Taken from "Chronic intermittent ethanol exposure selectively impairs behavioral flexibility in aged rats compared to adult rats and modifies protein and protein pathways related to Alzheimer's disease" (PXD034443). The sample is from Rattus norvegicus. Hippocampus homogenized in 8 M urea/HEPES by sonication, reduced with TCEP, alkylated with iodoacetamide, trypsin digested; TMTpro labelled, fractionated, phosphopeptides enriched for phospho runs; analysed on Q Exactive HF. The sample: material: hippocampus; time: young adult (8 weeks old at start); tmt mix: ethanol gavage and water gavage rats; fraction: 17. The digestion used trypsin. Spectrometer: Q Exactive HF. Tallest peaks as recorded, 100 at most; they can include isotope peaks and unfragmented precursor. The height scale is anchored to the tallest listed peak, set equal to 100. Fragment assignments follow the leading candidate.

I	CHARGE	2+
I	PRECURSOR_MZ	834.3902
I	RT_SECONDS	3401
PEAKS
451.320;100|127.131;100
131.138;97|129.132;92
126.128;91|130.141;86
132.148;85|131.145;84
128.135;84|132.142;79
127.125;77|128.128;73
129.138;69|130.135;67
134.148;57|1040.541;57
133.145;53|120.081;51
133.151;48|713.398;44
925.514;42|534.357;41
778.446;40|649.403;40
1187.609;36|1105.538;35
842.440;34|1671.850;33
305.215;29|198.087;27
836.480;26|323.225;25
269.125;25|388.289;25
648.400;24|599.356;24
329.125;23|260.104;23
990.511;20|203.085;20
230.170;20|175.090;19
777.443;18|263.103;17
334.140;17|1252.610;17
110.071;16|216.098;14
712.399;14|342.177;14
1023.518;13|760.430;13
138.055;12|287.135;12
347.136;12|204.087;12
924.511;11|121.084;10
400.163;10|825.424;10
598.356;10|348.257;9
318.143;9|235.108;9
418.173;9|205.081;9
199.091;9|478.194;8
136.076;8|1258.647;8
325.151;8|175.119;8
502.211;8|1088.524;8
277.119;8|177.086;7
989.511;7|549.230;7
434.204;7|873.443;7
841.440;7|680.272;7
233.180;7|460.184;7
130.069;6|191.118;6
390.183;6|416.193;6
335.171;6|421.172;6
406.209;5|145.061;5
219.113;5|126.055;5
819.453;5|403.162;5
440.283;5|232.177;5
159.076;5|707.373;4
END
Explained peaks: 451.320 y1 | 127.131 reporter ion | 131.138 reporter ion | 129.132 reporter ion | 126.128 reporter ion | 130.141 reporter ion | 132.148 reporter ion | 131.145 reporter ion | 128.135 reporter ion | 132.142 reporter ion | 127.125 reporter ion | 128.128 reporter ion | 129.138 reporter ion | 130.135 reporter ion | 134.148 reporter ion | 133.145 reporter ion | 120.081 imm. F | 133.151 reporter ion | 534.357 y2-CH4SO | 305.215 intact tag | 198.087 internal AGS-H2O | 648.400 y3-CH4SO | 329.125 b4-H2O | 260.104 b3 | 203.085 b2 | 175.090 a2 | 777.443 y4-CH4SO | 334.140 internal AFD | 216.098 internal AGS | 712.399 y3 | 287.135 internal AGSA | 347.136 b4 | 924.511 y5-CH4SO | 121.084 imm. F M+1 | 400.163 b5-H2O | 598.356 y2 | 418.173 b5 | 199.091 internal AGS-H2O M+1 | 841.440 y4 | 680.272 b7 | 390.183 a5 | 421.172 internal SAFD
Best match: MAGSAFDFENM[Oxidation]K[TMTpro]
Conf.: near certain
Other contenders: none close
Modified residues: oxidation on M11 and a TMTpro tag on K12
Error: +0.2 ppm
Intensity explained: 67%
Bonds covered: 9 of 11
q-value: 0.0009
Protein: Rab GDP dissociation inhibitor alpha (Gdi1, P50398)
Position in protein: 424-435
Species: Rattus norvegicus
Residues the ladder does not order: M1-A2, F6-D7